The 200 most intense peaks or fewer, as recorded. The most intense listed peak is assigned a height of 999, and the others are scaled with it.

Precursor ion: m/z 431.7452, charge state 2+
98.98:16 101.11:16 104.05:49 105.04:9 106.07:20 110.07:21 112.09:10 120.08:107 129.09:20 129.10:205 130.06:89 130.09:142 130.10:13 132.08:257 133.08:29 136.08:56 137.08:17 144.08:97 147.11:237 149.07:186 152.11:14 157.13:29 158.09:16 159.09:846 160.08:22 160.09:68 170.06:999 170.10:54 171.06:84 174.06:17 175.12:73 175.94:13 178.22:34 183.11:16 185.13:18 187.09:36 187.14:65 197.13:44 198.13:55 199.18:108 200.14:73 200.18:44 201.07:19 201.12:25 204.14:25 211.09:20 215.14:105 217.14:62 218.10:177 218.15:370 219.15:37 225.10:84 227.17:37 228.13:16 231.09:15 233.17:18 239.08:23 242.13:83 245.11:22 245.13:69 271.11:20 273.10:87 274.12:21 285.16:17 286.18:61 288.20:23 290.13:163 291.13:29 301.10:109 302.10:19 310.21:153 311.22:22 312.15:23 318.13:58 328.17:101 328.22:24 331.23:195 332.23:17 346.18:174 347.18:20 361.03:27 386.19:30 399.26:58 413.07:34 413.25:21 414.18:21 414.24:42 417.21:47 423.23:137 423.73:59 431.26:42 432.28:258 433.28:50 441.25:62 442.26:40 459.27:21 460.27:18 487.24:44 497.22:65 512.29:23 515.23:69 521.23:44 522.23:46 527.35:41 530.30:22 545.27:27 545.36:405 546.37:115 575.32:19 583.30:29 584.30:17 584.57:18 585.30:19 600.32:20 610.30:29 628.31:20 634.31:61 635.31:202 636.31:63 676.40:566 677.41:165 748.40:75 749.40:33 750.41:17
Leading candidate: WMLTLAK
Reliability: firm, 99%
PTMs: none; Matched intensity: 46%
Marked peaks:
imm(W): 159.09
y6: 676.40
y5: 545.36
y2: 218.15
y1: 147.11
y1-H2O: 129.10
y3: 331.23
internal-MLT: 346.18
y6 M+1: 677.41
a2: 290.13
internal-LTL-H2O: 310.21
y1-NH3: 130.09
precursor-NH3 2+: 423.23
y5 M+1: 546.37
internal-MLT-H2O: 328.17
y2-H2O: 200.14
imm(W) M+1: 160.09
internal-TLA: 286.18
precursor-NH3 2+ M+1: 423.73
internal-LTLA: 399.26
b2: 318.13
imm(M): 104.05
y5-H2O: 527.35
y2 M+1: 219.15
a2 M+1: 291.13
y2-NH3: 201.12
internal-LTL: 328.22
internal-LTL-H2O M+1: 311.22
internal-MLTL: 459.27
internal-MLT M+1: 347.18
y3 M+1: 332.23
imm(K): 101.11
y1-H2O M+1: 130.10

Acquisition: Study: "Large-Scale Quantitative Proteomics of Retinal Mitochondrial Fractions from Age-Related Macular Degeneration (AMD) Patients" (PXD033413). The biological material was derived from Homo sapiens. Cleavage enzyme: trypsin. Run on Orbitrap Fusion Lumos.